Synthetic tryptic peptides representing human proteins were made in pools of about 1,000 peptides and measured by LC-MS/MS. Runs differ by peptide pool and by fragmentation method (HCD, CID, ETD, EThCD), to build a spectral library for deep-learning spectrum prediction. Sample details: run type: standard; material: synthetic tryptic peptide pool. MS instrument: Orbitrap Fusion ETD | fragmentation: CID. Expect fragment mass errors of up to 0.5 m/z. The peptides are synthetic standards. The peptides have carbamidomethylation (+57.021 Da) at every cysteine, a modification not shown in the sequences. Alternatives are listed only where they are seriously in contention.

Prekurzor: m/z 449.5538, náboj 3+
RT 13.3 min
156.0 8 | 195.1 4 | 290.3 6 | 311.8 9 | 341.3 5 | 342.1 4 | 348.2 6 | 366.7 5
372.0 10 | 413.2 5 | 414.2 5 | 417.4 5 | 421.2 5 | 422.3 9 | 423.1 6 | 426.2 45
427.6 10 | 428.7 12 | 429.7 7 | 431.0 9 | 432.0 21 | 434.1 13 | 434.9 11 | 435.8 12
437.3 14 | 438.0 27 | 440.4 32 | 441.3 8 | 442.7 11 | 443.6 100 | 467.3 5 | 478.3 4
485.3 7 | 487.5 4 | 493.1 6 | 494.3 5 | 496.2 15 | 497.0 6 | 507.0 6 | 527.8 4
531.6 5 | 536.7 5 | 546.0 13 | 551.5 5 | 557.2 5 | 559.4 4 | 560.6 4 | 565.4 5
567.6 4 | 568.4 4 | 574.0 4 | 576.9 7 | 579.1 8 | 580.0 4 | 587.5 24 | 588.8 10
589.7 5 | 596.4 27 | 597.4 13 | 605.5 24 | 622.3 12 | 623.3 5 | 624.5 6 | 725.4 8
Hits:
#1 HGTSLTQHEVTH: 0.99
Mods: none; Precursor mass error: +1.6 ppm; Share of listed intensity explained: 44%; Bond coverage: 7 of 11; Specificity: one end was not made by the enzyme
Fragment assignments:
- precursor-H2O^3, 443.6
- y7^2, 426.2
- b11^2 or y11-H2O^2, 596.4
- y11^2, 605.5
- b8^2, 432.0
- b5 or b9^2, 496.2
- b10^2, 546.0
- y5, 622.3
- y5^2, 311.8
- y1, 156.0
- b7, 725.4
- y4, 485.3
- y10^2, 576.9
- y5 iso1, 623.3
- b2, 195.1